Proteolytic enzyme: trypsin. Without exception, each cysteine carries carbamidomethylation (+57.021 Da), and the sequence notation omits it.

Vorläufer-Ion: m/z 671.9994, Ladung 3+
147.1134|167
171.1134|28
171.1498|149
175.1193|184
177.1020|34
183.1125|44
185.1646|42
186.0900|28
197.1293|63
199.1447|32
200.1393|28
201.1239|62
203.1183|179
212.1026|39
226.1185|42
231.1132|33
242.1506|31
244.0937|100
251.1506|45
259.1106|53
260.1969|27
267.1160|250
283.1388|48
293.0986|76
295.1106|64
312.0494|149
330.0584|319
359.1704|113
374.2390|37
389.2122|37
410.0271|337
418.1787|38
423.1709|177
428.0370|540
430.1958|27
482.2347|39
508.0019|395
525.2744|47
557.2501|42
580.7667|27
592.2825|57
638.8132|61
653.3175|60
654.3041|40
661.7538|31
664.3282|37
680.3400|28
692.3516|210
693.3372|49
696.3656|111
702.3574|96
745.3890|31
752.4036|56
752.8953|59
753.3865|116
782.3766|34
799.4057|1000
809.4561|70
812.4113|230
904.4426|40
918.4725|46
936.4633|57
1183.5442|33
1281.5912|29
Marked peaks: 147.1134 y1 +K, 389.2122 y4 +AGN, 702.3574 y7 +GQQ, 799.4057 y8 +P, 936.4633 y9 +H, 525.2744 y10++ +I, 696.3656 y13++ +VQD, 295.1106 b2 +M[Oxidation]F, 423.1709 b3 +Q, 782.3766 y8-NH3, 231.1132 b2-CH4SO, 359.1704 b3-CH4SO, 267.1160 a2, 283.1388 internal PGQ, 430.1958 internal SVQD, 482.2347 internal PGQQA
Possible sequences:
  M[Oxidation]FQLSVQDIHPGQQAGNK (firm)
Modified residues: oxidation on M1 | Mass error: +1.3 ppm | Share of listed intensity explained: 34% | Bond coverage: 9 of 17 | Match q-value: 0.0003 | Observed mass: 2012.976 Da | Order not fixed by the main ion series: M1-F2, L4-S5, V6-D8, G12-Q14, A15-N17